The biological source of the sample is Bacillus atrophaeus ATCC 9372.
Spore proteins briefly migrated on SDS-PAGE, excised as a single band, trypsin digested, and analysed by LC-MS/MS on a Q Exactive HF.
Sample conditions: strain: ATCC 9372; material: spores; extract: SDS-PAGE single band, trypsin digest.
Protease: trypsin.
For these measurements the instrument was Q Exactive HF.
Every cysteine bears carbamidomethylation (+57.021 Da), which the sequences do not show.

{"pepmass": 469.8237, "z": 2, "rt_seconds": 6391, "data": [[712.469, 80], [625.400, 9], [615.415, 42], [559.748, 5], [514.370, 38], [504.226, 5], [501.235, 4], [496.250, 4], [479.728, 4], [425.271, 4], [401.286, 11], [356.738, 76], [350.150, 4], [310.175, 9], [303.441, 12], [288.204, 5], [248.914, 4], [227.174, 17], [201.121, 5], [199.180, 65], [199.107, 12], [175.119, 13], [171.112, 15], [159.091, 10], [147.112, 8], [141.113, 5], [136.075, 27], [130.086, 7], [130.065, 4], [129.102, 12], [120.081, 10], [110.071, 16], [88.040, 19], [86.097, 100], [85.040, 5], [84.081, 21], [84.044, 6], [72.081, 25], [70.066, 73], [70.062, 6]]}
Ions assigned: P immonium (70.066); L/I immonium (86.097); int. PT-28 (171.112); y1 (175.119); int. PT (199.107); a2 (199.180); b2 (227.174); y2 (288.204); y6^2+ (356.738); y3 (401.286); b4 (425.271); y4 (514.370); y5 (615.415); y6 (712.469)
Ranking:
1) LLPTLLLR, 99%
Bonds covered: 6 of 7
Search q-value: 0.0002
Protein's organism: Bacillus atrophaeus
Order not fixed by the main ion series: none